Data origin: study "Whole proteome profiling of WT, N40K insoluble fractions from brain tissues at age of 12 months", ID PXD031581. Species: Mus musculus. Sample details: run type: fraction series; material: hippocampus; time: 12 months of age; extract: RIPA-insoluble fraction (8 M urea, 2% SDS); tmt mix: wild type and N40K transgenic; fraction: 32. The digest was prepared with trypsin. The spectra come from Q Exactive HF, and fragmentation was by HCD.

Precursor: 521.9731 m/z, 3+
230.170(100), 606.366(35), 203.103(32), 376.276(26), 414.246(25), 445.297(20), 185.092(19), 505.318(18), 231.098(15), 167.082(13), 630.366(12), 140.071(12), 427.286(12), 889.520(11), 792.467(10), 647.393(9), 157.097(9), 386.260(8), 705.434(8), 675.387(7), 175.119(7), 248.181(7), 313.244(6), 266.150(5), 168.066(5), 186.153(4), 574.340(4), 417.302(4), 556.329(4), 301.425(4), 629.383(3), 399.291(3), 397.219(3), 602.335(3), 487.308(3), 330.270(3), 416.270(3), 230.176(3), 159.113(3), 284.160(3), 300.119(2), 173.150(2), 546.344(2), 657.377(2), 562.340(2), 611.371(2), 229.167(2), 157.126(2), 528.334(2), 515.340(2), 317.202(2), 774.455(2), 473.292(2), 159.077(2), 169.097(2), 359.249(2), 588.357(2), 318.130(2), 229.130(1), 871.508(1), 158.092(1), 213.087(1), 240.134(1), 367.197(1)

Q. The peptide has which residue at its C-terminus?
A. Lysine (K)

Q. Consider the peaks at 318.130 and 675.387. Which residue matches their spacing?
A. The residue mass of lysine (K) with a TMT 6/10/11-plex tag is 357.258, which matches the gap of 357.257.

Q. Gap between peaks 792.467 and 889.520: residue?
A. Subtraction gives 97.053, which matches the residue mass of proline (P) (97.053).

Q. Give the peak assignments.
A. 376.276 = y1, 505.318 = y2, 606.366 = y3, 705.434 = y4, 792.467 = y5, 889.520 = y6, 231.098 = b2, 318.130 = b3, 675.387 = b4, 359.249 = y1-NH3, 487.308 = y2-H2O, 588.357 = y3-H2O, 774.455 = y5-H2O, 871.508 = y6-H2O, 213.087 = b2-H2O, 300.119 = b3-H2O, 657.377 = b4-H2O, 203.103 = a2, 647.393 = a4, 266.150 = int PSV-H2O, 284.160 = int PSV, 556.329 = int ESK[TMT6plex]-H2O, 574.340 = int ESK[TMT6plex], 629.383 = int SK[TMT6plex]PS, 230.170 = whole tag

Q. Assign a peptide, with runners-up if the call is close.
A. TESK[TMT6plex]PSVTEK[TMT6plex]
Probability correct: 99%

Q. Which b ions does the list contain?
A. b2, b3 and b4.

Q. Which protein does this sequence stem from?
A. Microtubule-associated protein 1B (Map1b, P14873), residues 596 to 605.